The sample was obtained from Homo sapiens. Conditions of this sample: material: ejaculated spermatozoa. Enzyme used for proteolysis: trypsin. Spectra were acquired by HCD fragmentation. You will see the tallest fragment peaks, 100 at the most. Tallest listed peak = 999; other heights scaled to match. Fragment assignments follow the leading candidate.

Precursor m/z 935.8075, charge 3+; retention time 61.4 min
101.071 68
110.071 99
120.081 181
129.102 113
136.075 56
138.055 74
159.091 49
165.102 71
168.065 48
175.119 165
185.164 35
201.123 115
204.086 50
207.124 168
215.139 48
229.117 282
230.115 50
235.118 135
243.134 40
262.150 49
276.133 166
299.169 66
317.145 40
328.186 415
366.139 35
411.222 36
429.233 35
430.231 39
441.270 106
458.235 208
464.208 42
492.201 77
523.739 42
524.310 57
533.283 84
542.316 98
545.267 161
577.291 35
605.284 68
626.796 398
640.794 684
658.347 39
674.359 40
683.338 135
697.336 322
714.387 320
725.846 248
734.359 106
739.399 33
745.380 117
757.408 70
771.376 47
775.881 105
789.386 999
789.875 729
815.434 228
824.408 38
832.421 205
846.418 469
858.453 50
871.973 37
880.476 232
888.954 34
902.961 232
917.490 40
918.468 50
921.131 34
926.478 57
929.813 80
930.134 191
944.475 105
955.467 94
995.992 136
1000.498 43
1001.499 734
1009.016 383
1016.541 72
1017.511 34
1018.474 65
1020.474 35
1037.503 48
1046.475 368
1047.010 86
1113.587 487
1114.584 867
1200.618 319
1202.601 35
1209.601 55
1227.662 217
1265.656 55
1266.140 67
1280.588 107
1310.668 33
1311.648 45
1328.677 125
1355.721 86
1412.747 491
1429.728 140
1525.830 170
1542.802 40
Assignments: 175.119 is y1, 262.150 is y2, 714.387 is y6, 815.434 is y7, 944.475 is y8, 1001.499 is y9, 1114.584 is y10, 1227.662 is y11, 1355.721 is y12, 1412.747 is y13, 1525.830 is y14, 880.476 is y16²⁺, 1009.016 is y18²⁺, 276.133 is b2, 674.359 is b5, 789.386 is b6, 1046.475 is b8, 523.739 is b8²⁺, 1280.588 is b10, 640.794 is b10²⁺, 697.336 is b11²⁺, 725.846 is b12²⁺, 789.875 is b13²⁺, 846.418 is b14²⁺, 902.961 is b15²⁺, 995.992 is b17²⁺, 1000.498 is y18-NH3²⁺, 771.376 is b6-H2O, 1037.503 is b18-H2O²⁺, 1018.474 is a8, 930.134 is precursor-NH3³⁺, 201.123 is internal LS, 207.124 is internal PH-CO, 215.139 is internal LE-CO, 235.118 is internal PH, 243.134 is internal LE, 299.169 is internal LGQ, 492.201 is internal PC(cam)PH, 533.283 is internal PHLGQ, 605.284 is internal PC(cam)PHL, 101.071 is immonium Q, 110.071 is immonium H, 120.081 is immonium F
Proposed peptide: FQLERDPC(cam)PHLGQILGETPQNLSR [0.99]
Chemical formula: C121H193N37O38S; Calculated mass: 2804.4028 Da; Error: -0.8 ppm; Backbone bonds with an ion: 15 of 23; Measured neutral mass: 2804.401 Da